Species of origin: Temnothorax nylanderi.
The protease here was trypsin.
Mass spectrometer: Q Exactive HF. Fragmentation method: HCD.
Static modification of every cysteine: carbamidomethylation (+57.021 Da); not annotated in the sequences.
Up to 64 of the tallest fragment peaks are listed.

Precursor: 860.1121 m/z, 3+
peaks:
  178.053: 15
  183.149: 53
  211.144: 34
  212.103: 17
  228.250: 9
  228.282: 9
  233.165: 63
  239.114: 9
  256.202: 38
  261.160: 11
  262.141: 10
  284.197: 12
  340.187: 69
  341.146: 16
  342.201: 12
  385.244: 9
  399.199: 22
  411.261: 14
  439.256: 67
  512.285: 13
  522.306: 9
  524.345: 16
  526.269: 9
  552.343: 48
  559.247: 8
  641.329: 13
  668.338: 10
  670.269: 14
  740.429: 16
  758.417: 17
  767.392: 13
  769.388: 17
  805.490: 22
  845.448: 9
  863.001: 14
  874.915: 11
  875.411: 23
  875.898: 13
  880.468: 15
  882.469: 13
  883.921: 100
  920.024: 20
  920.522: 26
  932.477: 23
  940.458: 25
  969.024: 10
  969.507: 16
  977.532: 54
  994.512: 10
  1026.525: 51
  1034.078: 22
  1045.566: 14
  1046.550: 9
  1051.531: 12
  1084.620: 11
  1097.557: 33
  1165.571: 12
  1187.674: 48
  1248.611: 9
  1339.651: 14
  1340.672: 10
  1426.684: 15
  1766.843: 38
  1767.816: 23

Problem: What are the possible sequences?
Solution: FIPLEVLPNESGGQAGSLQELHDK (very strong)

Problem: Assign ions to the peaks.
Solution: a2 at 233.17; b2 at 261.16; y2 at 262.14; PLE internal at 340.19; PNE internal at 341.15; LEV internal at 342.20; y3 at 399.20; PLEV internal at 439.26; y4 at 512.29; PLEVL internal at 552.34; y5 at 641.33; y6 at 769.39; y17-H2O²⁺ at 874.92; y17-NH3²⁺ at 875.41; y7 at 882.47; y17²⁺ at 883.92; y18²⁺ at 940.46; y8 at 969.51; y9 at 1026.53; y10 at 1097.56; y13 at 1339.65; y14 at 1426.68; y17 at 1766.84